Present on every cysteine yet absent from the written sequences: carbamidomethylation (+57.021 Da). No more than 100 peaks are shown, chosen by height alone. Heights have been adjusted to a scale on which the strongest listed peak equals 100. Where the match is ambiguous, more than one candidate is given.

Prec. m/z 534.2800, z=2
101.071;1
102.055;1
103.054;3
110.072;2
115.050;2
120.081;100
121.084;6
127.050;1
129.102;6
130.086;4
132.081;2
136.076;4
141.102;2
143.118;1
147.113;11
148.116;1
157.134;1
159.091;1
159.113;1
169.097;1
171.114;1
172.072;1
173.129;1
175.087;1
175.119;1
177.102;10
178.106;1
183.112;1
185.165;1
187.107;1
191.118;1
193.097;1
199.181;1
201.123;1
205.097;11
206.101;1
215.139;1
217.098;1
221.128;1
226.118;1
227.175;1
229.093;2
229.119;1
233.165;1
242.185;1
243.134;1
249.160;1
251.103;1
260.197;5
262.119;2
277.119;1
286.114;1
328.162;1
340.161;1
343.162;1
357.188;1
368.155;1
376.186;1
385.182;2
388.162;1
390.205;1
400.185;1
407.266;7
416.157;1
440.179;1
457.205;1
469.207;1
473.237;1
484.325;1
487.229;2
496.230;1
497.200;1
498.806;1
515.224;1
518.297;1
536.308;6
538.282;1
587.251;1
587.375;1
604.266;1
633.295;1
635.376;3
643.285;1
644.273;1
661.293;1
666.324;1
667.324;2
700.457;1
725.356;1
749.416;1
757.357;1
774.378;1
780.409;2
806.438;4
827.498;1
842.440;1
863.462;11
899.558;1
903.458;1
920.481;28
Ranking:
#1 FGGGNVEFLK	99%
Precursor error: +0.7 ppm; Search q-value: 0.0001; Precursor neutral mass: 1066.545 Da
Interpreted peaks: imm. E = 102.06, int GG = 115.05, imm. F = 120.08, imm. F 13C = 121.08, y1-H2O = 129.10, y1-NH3 = 130.09, y1 = 147.11, y1 13C = 148.12, int GN = 172.07, a2 = 177.10, a2 13C = 178.11, int VE-CO = 201.12, b2 = 205.10, b2 13C = 206.10, int GGN = 229.09, int VE = 229.12, y2-H2O = 242.19, y2 = 260.20, b3 = 262.12, int EF = 277.12, int GGGN = 286.11, int GGNV = 328.16, int NVE = 343.16, int VEF = 376.19, int EFL = 390.21, int GNVE = 400.19, y3 = 407.27, b5-NH3 = 416.16, b6-NH3 = 515.22, y4-H2O = 518.30, y4 = 536.31, a7 = 633.30, y5 = 635.38, b7-H2O = 643.29, b7-NH3 = 644.27, b7 = 661.29, y6 = 749.42, y7 = 806.44, y8 = 863.46, y9-NH3 = 903.46, y9 = 920.48

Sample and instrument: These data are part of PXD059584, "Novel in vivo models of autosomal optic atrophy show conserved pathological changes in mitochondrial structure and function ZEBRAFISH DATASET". Sample: Danio rerio. Recorded for this sample: material: larval heads. Proteins were proteolysed with trypsin. Acquisition was done on Q Exactive. Multiply charged fragments may be listed at their singly charged m/z, since the data were charge-deconvoluted.